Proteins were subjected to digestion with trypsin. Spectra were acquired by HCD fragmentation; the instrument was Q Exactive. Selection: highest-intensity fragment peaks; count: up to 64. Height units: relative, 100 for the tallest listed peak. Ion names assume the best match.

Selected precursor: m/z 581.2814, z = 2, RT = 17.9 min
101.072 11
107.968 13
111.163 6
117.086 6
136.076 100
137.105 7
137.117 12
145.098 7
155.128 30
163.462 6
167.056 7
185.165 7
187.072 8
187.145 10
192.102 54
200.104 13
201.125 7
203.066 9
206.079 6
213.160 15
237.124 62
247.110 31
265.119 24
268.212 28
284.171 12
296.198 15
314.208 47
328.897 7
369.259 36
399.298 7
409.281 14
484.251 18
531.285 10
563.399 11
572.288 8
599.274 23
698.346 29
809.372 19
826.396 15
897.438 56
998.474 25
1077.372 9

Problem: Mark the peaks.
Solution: y_1 at 155.128; y_2 at 284.171; y_4 at 484.251; y_5 at 599.274; y_6 at 698.346; y_7 at 826.396; y_8 at 897.438; y_9 at 998.474; b_2 at 265.119; y_1-18 at 137.117; y_7-17 at 809.372; b_2-18 at 247.110; a_2 at 237.124; internal DA at 187.072; internal AQ at 200.104; Q immonium at 101.072; Y immonium at 136.076

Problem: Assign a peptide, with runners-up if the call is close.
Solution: YTAQVDAEEK(+8), probability 0.99

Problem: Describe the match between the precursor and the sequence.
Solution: Theoretical m/z 581.2793; mass error +3.6 ppm.